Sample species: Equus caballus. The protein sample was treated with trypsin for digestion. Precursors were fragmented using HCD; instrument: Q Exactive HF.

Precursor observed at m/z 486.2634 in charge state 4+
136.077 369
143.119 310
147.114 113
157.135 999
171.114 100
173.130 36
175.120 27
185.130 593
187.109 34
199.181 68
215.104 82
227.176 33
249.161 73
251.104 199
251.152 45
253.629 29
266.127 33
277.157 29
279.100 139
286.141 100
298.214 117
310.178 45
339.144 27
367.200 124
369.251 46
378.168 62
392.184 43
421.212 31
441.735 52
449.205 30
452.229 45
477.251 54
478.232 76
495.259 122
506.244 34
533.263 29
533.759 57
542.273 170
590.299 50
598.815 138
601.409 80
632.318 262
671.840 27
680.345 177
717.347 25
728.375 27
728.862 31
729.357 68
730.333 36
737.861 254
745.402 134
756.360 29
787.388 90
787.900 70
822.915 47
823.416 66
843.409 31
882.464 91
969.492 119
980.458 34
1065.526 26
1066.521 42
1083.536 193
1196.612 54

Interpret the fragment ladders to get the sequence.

The precursor at m/z 486.2634, charge 4+, has a neutral mass of 1941.024 Da.

y series read C-terminus first; origin at water plus a proton (19.018):
y1 147.114: +128.096 = K
y2 310.178: +163.064 = Y
y3 367.200: +57.022 = G
y4 495.259: +128.059 = Q
y5 632.318: +137.059 = H
y6 745.402: +113.084 = L/I
y7 882.464: +137.062 = H
y8 969.492: +87.028 = S
y9 1083.536: +114.044 = N
y10 1196.612: +113.076 = L/I
Whole peptide (MH+) minus the last y ion: 745.42 = residues left unassigned

b-ion series, N-terminus onward, starting at 1.007 (a proton):
b2 185.130: +184.123 = a gap that could be A + L/I
b3 298.214: +113.084 = L/I
b4 369.251: +71.037 = A

Across the two ladders, b 369.251 to the complement of y 1196.612: 377.18 = residues left unassigned

That gives [gap 184.123]LA[gap 377.18]LNSHLHQGYK; these steps do not settle the rest. Leu and Ile weigh the same, so both are written L.

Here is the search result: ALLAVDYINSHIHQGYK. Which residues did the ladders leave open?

The gap of 184.123 is AL, calculated 184.121.
The gap of 377.18 is VDY, calculated 377.159.
Whole peptide: calculated 1941.011 Da, measured 1941.024.

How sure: near certain, 99%
Interpreted peaks: 147.114 y1 | 310.178 y2 | 367.200 y3 | 495.259 y4 | 632.318 y5 | 745.402 y6 | 882.464 y7 | 441.735 y7++ | 969.492 y8 | 1083.536 y9 | 542.273 y9++ | 1196.612 y10 | 598.815 y10++ | 680.345 y11++ | 737.861 y12++ | 787.388 y13++ | 822.915 y14++ | 185.130 b2 | 298.214 b3 | 369.251 b4 | 477.251 y4-H2O | 478.232 y4-NH3 | 728.375 y6-NH3 | 1065.526 y9-H2O | 1066.521 y9-NH3 | 533.263 y9-H2O++ | 533.759 y9-NH3++ | 590.299 y10-NH3++ | 671.840 y11-NH3++ | 728.862 y12-H2O++ | 157.135 a2 | 143.119 int(AV-CO) | 171.114 int(AV) | 187.109 int(VD-CO) | 199.181 int(LL-CO) | 215.104 int(VD) | 227.176 int(LL) | 249.161 int(YI-CO) | 251.104 int(DY-CO) | 251.152 int(HI) | 266.127 int(HQ) | 277.157 int(YI) | 279.100 int(DY) | 286.141 int(AVD) | 339.144 int(NSH) | 378.168 int(VDY) | 392.184 int(DYI) | 449.205 int(AVDY) | 452.229 int(INSH) | 136.077 imm Y | 823.416 y14++ iso1